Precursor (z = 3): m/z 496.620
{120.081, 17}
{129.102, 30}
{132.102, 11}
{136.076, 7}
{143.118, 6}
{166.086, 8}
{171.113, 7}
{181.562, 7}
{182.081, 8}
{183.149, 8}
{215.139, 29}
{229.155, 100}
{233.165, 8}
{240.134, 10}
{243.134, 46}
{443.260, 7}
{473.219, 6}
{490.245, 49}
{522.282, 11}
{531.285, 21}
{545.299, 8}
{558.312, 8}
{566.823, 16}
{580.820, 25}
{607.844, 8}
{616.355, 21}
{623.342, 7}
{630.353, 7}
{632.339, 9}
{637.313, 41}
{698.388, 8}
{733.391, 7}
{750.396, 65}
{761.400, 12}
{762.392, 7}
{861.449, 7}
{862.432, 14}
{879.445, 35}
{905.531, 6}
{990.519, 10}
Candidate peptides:
  KELGGFTEKAVVPL, probability 99%
Mods: none; Molecular formula: C69H114N16O20; Calculated mass: 1486.8395 Da; Matched intensity: 34%; Cleavages seen: 8 of 13; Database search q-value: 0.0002; Measured neutral mass: 1486.838 Da
Fragment assignments:
{120.081, 17} (imm. F)
{129.102, 30} (?)
{132.102, 11} (y1)
{136.076, 7} (?)
{143.118, 6} (?)
{166.086, 8} (?)
{171.113, 7} (?)
{181.562, 7} (?)
{182.081, 8} (?)
{183.149, 8} (?)
{215.139, 29} (?)
{229.155, 100} (y2)
{233.165, 8} (?)
{240.134, 10} (b2-18)
{243.134, 46} (?)
{443.260, 7} (?)
{473.219, 6} (?)
{490.245, 49} (?)
{522.282, 11} (b10-18^2)
{531.285, 21} (b10^2)
{545.299, 8} (?)
{558.312, 8} (?)
{566.823, 16} (?)
{580.820, 25} (b11^2)
{607.844, 8} (?)
{616.355, 21} (?)
{623.342, 7} (?)
{630.353, 7} (b12^2)
{632.339, 9} (b6)
{637.313, 41} (?)
{698.388, 8} (?)
{733.391, 7} (b7)
{750.396, 65} (?)
{761.400, 12} (?)
{762.392, 7} (?)
{861.449, 7} (?)
{862.432, 14} (b8)
{879.445, 35} (?)
{905.531, 6} (?)
{990.519, 10} (b9)

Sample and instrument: Taxon: Homo sapiens. The enzyme used for digestion was chymotrypsin. Instrument used: Orbitrap Eclipse. Fragmentation used: HCD.